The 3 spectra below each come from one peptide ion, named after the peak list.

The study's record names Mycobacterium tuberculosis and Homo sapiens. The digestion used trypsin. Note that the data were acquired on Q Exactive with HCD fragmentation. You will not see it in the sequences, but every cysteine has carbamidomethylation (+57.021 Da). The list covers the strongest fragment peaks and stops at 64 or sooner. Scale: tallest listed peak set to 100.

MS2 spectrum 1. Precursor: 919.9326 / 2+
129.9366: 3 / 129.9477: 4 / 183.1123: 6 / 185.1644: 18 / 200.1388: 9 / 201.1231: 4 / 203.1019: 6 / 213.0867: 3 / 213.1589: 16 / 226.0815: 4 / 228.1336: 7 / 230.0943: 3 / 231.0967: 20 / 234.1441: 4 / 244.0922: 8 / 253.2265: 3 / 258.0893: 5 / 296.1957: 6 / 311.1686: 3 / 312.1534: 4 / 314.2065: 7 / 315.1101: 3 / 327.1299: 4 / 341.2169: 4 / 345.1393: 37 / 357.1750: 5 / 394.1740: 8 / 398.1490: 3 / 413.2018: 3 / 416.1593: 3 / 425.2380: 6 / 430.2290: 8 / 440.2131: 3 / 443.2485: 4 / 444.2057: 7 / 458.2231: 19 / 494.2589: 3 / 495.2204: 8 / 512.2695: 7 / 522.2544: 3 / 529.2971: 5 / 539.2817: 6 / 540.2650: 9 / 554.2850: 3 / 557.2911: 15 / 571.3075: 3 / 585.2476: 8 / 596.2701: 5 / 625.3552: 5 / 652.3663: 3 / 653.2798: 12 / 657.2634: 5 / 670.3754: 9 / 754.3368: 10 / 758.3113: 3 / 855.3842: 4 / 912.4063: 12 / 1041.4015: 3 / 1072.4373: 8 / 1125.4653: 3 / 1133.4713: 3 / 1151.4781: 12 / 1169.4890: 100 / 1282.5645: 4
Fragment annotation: 234.1441 is y2 | 394.1740 is y3 | 495.2204 is y4 | 596.2701 is y5 | 754.3368 is y7 | 855.3842 is y8 | 912.4063 is y9 | 1072.4373 is y10 | 1169.4890 is y11 | 585.2476 is y11(2+) | 1282.5645 is y12 | 213.1589 is b2 | 314.2065 is b3 | 443.2485 is b4 | 557.2911 is b5 | 670.3754 is b6 | 1151.4781 is y11-H2O | 296.1957 is b3-H2O | 425.2380 is b4-H2O | 539.2817 is b5-H2O | 540.2650 is b5-NH3 | 652.3663 is b6-H2O | 185.1644 is a2 | 529.2971 is a5 | 183.1123 is internal VT-H2O | 200.1388 is internal NI-CO | 201.1231 is internal VT | 203.1019 is internal TT | 213.0867 is internal TE-H2O | 226.0815 is internal EN-H2O | 228.1336 is internal NI | 230.0943 is internal PC-CO | 231.0967 is internal TE | 244.0922 is internal EN | 258.0893 is internal PC | 315.1101 is internal PCG | 327.1299 is internal TEN-H2O | 345.1393 is internal TEN | 357.1750 is internal ENI | 416.1593 is internal PCGT | 444.2057 is internal VTEN | 458.2231 is internal TENI
Leading candidate: IVTENIPCGTTGTTCSK (almost certain, 99%)
Bonds covered: 13 of 16; Observed mass: 1837.851 Da; Residues the ladder does not order: I1-V2, T11-G12, S16-K17

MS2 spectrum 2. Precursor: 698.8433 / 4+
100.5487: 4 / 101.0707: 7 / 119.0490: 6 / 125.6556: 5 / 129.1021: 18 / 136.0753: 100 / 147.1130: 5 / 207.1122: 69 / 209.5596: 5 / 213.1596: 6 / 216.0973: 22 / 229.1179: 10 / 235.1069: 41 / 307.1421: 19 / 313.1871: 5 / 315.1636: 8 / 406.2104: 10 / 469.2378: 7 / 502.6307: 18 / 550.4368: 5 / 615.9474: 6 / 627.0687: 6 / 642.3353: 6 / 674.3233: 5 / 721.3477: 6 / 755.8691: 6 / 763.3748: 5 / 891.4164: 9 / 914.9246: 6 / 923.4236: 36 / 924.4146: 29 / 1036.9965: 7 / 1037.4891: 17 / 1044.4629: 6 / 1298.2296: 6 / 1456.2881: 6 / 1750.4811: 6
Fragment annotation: 147.1130 is y1 | 307.1421 is y2 | 406.2104 is y3 | 642.3353 is y5 | 1044.4629 is y9 | 923.4236 is y16(2+) | 615.9474 is y16(3+) | 235.1069 is b2 | 721.3477 is b7 | 129.1021 is y1-H2O | 207.1122 is a2 | 213.1596 is internal VL | 216.0973 is internal SQ | 313.1871 is internal PSK | 315.1636 is internal SQV | 101.0707 is imm. Q | 136.0753 is imm. Y
Leading candidate: YAATSQVLLPSKDVM[Oxidation]QGTDEHVVCK (highly likely, 90%)
Bonds covered: 8 of 24; Observed mass: 2791.344 Da; Residues the ladder does not order: Y1-A2, A3-V7, P10-Q16, G17-E20, H21-V22

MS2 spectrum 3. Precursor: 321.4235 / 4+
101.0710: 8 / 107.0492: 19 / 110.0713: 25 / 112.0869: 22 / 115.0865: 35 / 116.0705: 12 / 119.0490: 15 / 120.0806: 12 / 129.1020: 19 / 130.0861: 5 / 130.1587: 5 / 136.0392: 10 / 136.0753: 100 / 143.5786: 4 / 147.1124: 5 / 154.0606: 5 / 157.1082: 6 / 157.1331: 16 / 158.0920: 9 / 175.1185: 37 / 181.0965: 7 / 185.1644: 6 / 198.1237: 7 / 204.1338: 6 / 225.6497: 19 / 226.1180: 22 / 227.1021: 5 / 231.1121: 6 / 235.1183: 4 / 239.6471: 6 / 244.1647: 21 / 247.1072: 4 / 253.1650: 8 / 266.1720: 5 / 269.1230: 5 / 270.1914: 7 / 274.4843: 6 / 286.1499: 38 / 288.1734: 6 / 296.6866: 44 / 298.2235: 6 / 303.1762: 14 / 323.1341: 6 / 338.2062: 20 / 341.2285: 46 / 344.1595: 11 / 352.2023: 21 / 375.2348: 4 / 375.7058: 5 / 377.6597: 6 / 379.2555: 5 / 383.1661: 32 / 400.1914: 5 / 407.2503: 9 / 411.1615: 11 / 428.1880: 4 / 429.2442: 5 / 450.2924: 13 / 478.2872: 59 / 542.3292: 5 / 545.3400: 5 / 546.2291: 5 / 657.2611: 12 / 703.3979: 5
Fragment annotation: 175.1185 is y1 | 303.1762 is y2 | 341.2285 is b3 | 478.2872 is b4 | 239.6471 is b4(2+) | 288.1734 is b5(2+) | 703.3979 is b6 | 352.2023 is b6(2+) | 157.1082 is y1-H2O | 158.0920 is y1-NH3 | 286.1499 is y2-NH3 | 143.5786 is y2-NH3(2+) | 400.1914 is y3-NH3 | 157.1331 is a2 | 450.2924 is a4 | 198.1237 is internal PQ-CO | 226.1180 is internal PQ | 235.1183 is internal HP | 270.1914 is internal IR | 407.2503 is internal IRH | 101.0710 is imm. Q | 110.0713 is imm. H | 112.0869 is imm. R-NH3 | 136.0753 is imm. Y
Leading candidate: AIRHPQYNQR (almost certain, 99%)
Bonds covered: 6 of 9; Observed mass: 1281.665 Da; Residues the ladder does not order: A1-R3, Y7-N8